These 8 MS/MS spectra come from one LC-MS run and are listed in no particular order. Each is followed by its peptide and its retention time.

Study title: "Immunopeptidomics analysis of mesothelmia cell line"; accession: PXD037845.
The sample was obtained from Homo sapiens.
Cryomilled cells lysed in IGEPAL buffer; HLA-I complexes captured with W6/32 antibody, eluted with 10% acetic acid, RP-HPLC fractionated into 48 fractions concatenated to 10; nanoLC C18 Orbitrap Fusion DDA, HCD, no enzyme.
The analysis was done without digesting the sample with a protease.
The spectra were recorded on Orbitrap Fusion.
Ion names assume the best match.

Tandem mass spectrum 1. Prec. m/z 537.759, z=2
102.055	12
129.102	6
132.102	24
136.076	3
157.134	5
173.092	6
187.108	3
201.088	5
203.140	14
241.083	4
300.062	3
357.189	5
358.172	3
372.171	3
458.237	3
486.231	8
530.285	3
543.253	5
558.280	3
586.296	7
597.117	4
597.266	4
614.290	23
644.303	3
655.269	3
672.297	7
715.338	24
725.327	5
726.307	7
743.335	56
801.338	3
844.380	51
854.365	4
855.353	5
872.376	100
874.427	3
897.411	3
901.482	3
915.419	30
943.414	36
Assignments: 102.055 immonium E, 132.102 y1+, 173.092 a2+, 201.088 b2+, 203.140 y2+, 357.189 b3+, 372.171 b6++, 458.237 a4+, 486.231 b4+, 543.253 int. EREQ, 586.296 a5+, 597.266 b5-NH3+, 614.290 b5+, 715.338 a6+, 725.327 b6-H2O+, 726.307 b6-NH3+, 743.335 b6+, 844.380 a7+, 854.365 b7-H2O+, 855.353 b7-NH3+, 872.376 b7+, 874.427 y7+, 915.419 a8+, 943.414 b8+
ID: AEREQEEAI [99%]
Recorded at 24.1 min

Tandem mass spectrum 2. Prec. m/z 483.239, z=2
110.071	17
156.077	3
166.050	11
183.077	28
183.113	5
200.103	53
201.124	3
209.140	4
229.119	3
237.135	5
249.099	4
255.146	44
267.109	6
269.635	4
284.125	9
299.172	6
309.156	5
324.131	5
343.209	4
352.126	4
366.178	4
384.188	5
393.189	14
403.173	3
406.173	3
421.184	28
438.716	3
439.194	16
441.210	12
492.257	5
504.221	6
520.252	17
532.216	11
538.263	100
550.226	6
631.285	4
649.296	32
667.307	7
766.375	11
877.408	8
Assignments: 110.071 immonium H, 183.077 b2-NH3+, 200.103 b2+, 201.124 int. VE-CO, 229.119 int. VE, 237.135 y2-H2O+, 249.099 int. EH-H2O, 255.146 y2+, 267.109 int. EH, 269.635 y5++, 284.125 int. EPG, 299.172 b3+, 324.131 int. GEH, 366.178 y3-H2O+, 384.188 y3+, 421.184 int. PGEH, 438.716 y8-H2O++, 441.210 y4+, 520.252 y5-H2O+, 538.263 y5+, 649.296 y6-H2O+, 667.307 y6+, 766.375 y7+, 877.408 y8-NH3+
ID: AQVEPGEHV [99%]
Recorded at 24.7 min

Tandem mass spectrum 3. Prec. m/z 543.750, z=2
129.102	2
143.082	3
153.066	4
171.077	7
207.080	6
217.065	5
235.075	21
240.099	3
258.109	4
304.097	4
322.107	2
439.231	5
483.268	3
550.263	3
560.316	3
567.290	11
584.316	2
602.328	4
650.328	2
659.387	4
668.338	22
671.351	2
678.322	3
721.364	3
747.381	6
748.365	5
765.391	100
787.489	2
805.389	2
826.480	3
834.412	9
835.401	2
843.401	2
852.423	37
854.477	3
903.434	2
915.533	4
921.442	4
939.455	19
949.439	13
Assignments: 171.077 b2-CH4SO+, 207.080 a2+, 217.065 b2-H2O+, 235.075 b2+, 258.109 b3-CH4SO+, 304.097 b3-H2O+, 322.107 b3+, 439.231 y3+, 483.268 int. PTQR, 550.263 y4-NH3+, 567.290 y4+, 584.316 int. PTQRT, 650.328 y5-H2O+, 668.338 y5+, 747.381 y6-H2O+, 748.365 y6-NH3+, 765.391 y6+, 834.412 y7-H2O+, 835.401 y7-NH3+, 852.423 y7+, 921.442 y8-H2O+, 939.455 y8+
ID: M[+15.9949]SSPTQRTY [99%]
Recorded at 21.5 min

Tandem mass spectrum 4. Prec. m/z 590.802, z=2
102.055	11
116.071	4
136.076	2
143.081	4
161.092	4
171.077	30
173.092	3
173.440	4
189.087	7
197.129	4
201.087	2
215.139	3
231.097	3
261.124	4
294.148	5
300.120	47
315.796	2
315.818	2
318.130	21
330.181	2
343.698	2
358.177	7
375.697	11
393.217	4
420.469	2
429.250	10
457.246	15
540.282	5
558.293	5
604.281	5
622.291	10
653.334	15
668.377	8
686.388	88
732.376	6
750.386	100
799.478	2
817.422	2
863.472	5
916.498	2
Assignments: 102.055 immonium E, 136.076 immonium Y, 161.092 a2+, 171.077 b2-H2O+, 189.087 b2+, 231.097 int. TE, 261.124 int. PY, 294.148 y2+, 300.120 b3-H2O+, 318.130 b3+, 343.698 y6-CH4SO++, 358.177 int. PPY, 375.697 y6++, 393.217 y3+, 457.246 int. PPYV, 604.281 int. PPYVM[+15.9949], 653.334 y5+, 686.388 y6-CH4SO+, 750.386 y6+, 799.478 y7-CH4SO+, 863.472 y7+
ID: STEIPPYVM[+15.9949]K [99%]
Recorded at 39.0 min

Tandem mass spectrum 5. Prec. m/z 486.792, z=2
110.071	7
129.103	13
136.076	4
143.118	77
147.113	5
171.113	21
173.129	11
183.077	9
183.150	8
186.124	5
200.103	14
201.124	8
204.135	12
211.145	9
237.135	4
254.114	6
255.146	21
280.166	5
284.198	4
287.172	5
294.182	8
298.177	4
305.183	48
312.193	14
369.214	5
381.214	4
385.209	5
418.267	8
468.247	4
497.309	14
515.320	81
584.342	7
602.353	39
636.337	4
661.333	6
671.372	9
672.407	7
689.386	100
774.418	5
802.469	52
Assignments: 129.103 y1-H2O+, 143.118 a2+, 147.113 y1+, 171.113 b2+, 173.129 int. IS-CO, 183.150 int. PL-CO, 186.124 y2-H2O+, 201.124 int. IS, 204.135 y2+, 211.145 int. PL, 280.166 int. SPL-H2O, 284.198 b3+, 287.172 y3-H2O+, 294.182 int. PLT-H2O, 298.177 int. SPL, 305.183 y3+, 312.193 int. PLT, 369.214 int. PLTG, 385.209 int. ISSP, 418.267 y4+, 497.309 y5-H2O+, 515.320 y5+, 584.342 y6-H2O+, 602.353 y6+, 671.372 y7-H2O+, 689.386 y7+, 802.469 y8+
ID: GIISSPLTGK [99%]
Recorded at 46.9 min

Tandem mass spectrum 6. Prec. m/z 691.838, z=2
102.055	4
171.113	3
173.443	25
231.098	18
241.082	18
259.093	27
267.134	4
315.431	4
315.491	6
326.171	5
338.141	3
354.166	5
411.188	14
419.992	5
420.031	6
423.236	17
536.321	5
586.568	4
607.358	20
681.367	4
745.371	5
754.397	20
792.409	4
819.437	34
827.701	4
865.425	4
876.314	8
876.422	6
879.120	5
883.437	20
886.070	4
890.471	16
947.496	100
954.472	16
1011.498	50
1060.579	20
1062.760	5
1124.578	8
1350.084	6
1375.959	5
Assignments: 102.055 a1+, 171.113 int. IG, 231.098 a2+, 241.082 b2-H2O+, 259.093 b2+, 267.134 y2+, 354.166 b3-H2O+, 411.188 b4-H2O+, 423.236 y3+, 536.321 y4+, 607.358 y5+, 754.397 y6+, 819.437 y7-CH4SO+, 865.425 y7-H2O+, 883.437 y7+, 890.471 y8-CH4SO+, 947.496 y9-CH4SO+, 954.472 y8+, 1011.498 y9+, 1060.579 y10-CH4SO+, 1124.578 y10+
ID: EEIGAEM[+15.9949]ALRTF [99%]
Recorded at 62.5 min

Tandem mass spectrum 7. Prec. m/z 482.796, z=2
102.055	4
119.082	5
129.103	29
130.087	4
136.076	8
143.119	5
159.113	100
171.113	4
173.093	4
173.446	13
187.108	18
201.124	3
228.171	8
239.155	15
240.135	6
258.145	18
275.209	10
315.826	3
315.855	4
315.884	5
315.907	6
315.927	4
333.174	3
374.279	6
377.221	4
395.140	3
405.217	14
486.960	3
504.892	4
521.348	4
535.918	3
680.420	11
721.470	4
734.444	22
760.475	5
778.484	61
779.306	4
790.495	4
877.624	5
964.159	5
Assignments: 129.103 y1-H2O+, 130.087 y1-NH3+, 159.113 a2+, 187.108 b2+, 201.124 int. SL, 228.171 int. VK, 240.135 int. GSL-H2O, 258.145 int. GSL, 275.209 y2+, 374.279 y3+, 405.217 int. GSLF, 521.348 y4+, 721.470 y6+, 760.475 y7-H2O+, 778.484 y7+
ID: SVGSLFVKK [99%]
Recorded at 40.5 min

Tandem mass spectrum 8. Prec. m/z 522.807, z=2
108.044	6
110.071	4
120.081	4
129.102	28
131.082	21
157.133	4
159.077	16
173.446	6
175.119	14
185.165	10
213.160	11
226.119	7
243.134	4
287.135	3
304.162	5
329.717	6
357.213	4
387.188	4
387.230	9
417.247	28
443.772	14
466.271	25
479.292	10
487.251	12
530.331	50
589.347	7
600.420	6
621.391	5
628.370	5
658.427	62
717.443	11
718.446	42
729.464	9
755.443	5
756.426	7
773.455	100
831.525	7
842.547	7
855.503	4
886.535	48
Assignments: 131.082 a2+, 159.077 b2+, 175.119 y1+, 243.134 int. IE, 287.135 y2-NH3+, 304.162 y2+, 329.717 y5++, 357.213 int. LDK, 387.188 b4+, 387.230 y6++, 417.247 y3+, 443.772 y7++, 479.292 y8++, 530.331 y4+, 628.370 b6+, 658.427 y5+, 755.443 y6-H2O+, 756.426 y6-NH3+, 773.455 y6+, 886.535 y7+
ID: SALDKIIER [99%]
Recorded at 80.1 min